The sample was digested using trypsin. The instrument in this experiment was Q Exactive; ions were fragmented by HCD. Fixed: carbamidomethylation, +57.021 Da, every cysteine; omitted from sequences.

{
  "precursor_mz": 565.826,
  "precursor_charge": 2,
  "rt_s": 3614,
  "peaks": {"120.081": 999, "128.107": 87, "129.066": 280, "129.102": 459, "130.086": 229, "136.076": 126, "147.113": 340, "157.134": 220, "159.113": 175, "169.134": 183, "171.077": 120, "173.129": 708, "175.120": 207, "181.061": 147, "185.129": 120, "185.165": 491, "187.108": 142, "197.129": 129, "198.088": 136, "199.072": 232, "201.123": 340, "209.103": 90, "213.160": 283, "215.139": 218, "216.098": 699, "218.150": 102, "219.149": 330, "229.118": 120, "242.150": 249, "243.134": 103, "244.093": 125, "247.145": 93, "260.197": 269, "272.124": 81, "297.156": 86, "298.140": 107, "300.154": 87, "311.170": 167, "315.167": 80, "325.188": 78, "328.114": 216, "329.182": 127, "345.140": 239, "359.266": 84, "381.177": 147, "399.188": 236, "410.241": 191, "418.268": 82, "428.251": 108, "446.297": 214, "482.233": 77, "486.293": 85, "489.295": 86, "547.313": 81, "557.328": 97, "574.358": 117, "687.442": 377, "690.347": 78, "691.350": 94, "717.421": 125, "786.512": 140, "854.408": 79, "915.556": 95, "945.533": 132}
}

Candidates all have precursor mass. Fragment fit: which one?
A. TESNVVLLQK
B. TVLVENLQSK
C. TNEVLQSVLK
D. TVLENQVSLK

C, peptide TNEVLQSVLK. Count of matched b and y ions: 1 for A, 2 for B, 10 for C and 5 for D.

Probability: 99%
Assignments: 216.098 is b2 | 129.102 is y1-H2O | 687.442 is y6 | 147.113 is y1 | 260.197 is y2 | 345.140 is b3 | 199.072 is b2-NH3 | 130.086 is y1-NH3 | 328.114 is b3-NH3 | 446.297 is y4 | 311.170 is int(LQS-H2O) | 786.512 is y7 | 198.088 is b2-H2O | 329.182 is int(LQS) | 574.358 is y5 | 428.251 is int(VLQS) | 557.328 is y5-NH3 | 915.556 is y8 | 297.156 is int(QSV-H2O) | 359.266 is y3 | 315.167 is int(QSV)